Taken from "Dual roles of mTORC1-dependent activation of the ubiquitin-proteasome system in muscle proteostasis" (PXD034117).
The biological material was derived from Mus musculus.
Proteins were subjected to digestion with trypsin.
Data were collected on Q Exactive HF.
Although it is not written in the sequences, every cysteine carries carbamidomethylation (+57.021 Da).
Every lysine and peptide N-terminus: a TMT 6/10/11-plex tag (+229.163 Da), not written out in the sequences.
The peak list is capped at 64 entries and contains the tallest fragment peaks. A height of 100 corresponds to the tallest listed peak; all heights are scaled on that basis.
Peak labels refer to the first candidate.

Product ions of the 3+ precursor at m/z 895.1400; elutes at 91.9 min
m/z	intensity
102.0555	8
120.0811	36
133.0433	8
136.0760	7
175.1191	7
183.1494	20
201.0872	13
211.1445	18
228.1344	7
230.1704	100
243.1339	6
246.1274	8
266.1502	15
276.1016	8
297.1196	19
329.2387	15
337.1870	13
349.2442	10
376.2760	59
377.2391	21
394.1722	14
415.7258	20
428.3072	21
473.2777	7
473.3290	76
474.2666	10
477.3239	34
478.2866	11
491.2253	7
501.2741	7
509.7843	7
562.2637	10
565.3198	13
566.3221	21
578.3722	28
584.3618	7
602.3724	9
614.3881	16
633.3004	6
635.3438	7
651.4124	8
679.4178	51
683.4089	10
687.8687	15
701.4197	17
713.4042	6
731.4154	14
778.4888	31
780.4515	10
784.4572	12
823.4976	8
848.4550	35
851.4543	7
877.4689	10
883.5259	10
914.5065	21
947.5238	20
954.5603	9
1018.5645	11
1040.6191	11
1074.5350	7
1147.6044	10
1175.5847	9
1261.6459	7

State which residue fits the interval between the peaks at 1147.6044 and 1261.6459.
gap=114.0415; residue=asparagine (N); residue mass=114.0429

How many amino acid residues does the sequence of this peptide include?
19 residues.

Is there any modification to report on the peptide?
Yes. Present: oxidation on M5.

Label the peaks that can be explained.
102.0555 [imm(E)], 133.0433 [imm(C(cam))], 230.1704 [whole tag], 329.2387 [b1], 376.2760 [y1], 428.3072 [b2], 477.3239 [y2], 578.3722 [y3], 614.3881 [b3], 679.4178 [y4], 683.4089 [b4-H2O], 701.4197 [b4], 778.4888 [y5], 784.4572 [b5-CH4SO], 848.4550 [b5], 883.5259 [b6-CH4SO], 947.5238 [b6], 954.5603 [b7-CH4SO], 1018.5645 [b7], 1147.6044 [b8], 1261.6459 [b9]

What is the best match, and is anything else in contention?
VVWSM(ox)VAENLEECIVTTTK
ID confidence: 90%

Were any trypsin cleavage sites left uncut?
None present.

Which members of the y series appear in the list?
y1, y2, y3, y4 and y5.

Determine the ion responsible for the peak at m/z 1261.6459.
Peak m/z 1261.6459 -> b9: the first 9 residues (VVWSMVAEN), charge 1+.

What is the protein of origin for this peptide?
Titin (Ttn, A2ASS6), residues 28800 to 28818.